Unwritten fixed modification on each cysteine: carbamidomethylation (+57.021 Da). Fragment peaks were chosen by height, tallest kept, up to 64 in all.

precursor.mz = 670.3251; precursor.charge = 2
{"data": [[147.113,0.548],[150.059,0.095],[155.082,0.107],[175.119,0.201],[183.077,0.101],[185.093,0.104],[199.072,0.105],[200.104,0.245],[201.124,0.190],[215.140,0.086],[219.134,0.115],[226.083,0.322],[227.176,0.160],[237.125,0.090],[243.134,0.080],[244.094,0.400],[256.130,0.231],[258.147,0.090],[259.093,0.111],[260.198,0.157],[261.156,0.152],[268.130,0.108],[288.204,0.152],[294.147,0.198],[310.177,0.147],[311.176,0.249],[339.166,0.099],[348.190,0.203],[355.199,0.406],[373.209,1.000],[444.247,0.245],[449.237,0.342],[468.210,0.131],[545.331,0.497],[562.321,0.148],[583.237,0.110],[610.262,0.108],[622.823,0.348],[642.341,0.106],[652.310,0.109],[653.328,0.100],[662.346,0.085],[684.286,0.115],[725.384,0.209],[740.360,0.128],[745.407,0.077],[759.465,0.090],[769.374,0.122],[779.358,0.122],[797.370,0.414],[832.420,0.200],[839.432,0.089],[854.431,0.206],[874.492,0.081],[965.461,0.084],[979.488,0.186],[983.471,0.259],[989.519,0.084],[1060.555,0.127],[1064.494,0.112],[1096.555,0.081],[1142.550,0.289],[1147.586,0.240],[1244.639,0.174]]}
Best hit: ENIEEYITSNK
Confidence: very strong
Alternatives: none in contention
Calculated mass: 1338.6303 Da
Share of listed intensity explained: 26%
Bonds covered: 9 of 10
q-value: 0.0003
From protein: Signal recognition particle receptor subunit beta (778523, Q0N2R6)
Location: 81-91
Order not shown by the fragments: E1-N2
Peak identities:
147.11  y(1)
226.08  b(2)-18
244.09  b(2)
261.16  y(2)
339.17  b(3)-18
348.19  y(3)
449.24  y(4)
468.21  b(4)-18
562.32  y(5)
725.38  y(6)
854.43  y(7)
965.46  y(8)-18
983.47  y(8)
1096.56  y(9)

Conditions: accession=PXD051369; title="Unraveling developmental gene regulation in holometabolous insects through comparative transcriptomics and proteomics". Sample organism: Bombyx mori. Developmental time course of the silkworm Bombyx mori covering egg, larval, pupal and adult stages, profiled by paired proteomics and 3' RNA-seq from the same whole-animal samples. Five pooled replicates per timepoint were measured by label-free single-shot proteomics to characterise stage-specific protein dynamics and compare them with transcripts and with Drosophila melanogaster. Conditions of this sample: material: whole animal; time: pupa, day 3 post-pupation; stage: pupa. Cleavage enzyme: trypsin. Fragmentation: HCD; instrument: Orbitrap Exploris 480.